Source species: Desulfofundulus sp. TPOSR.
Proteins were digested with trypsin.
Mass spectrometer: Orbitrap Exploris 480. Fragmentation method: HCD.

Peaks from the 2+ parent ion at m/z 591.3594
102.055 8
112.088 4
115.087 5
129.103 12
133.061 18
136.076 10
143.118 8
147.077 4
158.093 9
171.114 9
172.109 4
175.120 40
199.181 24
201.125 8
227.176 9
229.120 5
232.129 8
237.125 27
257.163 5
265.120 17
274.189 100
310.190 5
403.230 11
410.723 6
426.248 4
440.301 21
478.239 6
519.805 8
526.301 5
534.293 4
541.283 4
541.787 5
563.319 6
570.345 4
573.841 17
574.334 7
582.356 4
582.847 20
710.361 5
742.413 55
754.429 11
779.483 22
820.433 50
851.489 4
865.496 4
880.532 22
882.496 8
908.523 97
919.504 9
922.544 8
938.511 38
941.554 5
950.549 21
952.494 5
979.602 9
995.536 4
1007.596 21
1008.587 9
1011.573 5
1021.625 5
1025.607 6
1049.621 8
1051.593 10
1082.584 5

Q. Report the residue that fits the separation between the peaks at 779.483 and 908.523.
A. The observed gap, 129.040, agrees with the residue mass of glutamate (E), 129.043.

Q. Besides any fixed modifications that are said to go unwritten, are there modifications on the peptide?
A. None to report.

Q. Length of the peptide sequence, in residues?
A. 10 residues long.

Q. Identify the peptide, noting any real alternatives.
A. LLGRPLEEVR
Match probability: 0.99
Could also be: none found

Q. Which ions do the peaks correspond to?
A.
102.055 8 E immonium
112.088 4 R-NH3 immonium
115.087 5 none
129.103 12 none
133.061 18 none
136.076 10 none
143.118 8 int. LG-CO
147.077 4 none
158.093 9 y1-NH3
171.114 9 int. LG
172.109 4 none
175.120 40 y1
199.181 24 a2
201.125 8 int. EV-CO
227.176 9 b2
229.120 5 int. EV
232.129 8 none
237.125 27 none
257.163 5 y2-NH3
265.120 17 none
274.189 100 y2
310.190 5 none
403.230 11 y3
410.723 6 none
426.248 4 none
440.301 21 b4
478.239 6 none
519.805 8 none
526.301 5 y9-NH3 2+
534.293 4 none
541.283 4 none
541.787 5 none
563.319 6 none
570.345 4 none
573.841 17 none
574.334 7 none
582.356 4 prec-H2O 2+
582.847 20 prec-NH3 2+
710.361 5 none
742.413 55 y6
754.429 11 none
779.483 22 b7
820.433 50 none
851.489 4 none
865.496 4 none
880.532 22 a8
882.496 8 none
908.523 97 b8
919.504 9 none
922.544 8 none
938.511 38 y8-NH3
941.554 5 none
950.549 21 none
952.494 5 none
979.602 9 a9
995.536 4 none
1007.596 21 b9
1008.587 9 none
1011.573 5 none
1021.625 5 none
1025.607 6 none
1049.621 8 none
1051.593 10 y9-NH3
1082.584 5 none

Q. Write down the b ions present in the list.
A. b2, b4, b7, b8 and b9.

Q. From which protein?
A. Bifunctional NAD(P)H-hydrate repair enzyme (nnrD, A0A1M6AN88, Desulfofundulus thermosubterraneus), residues 395 to 404.

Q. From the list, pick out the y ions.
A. y1, y2, y3 and y6.

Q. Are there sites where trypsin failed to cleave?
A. None were missed.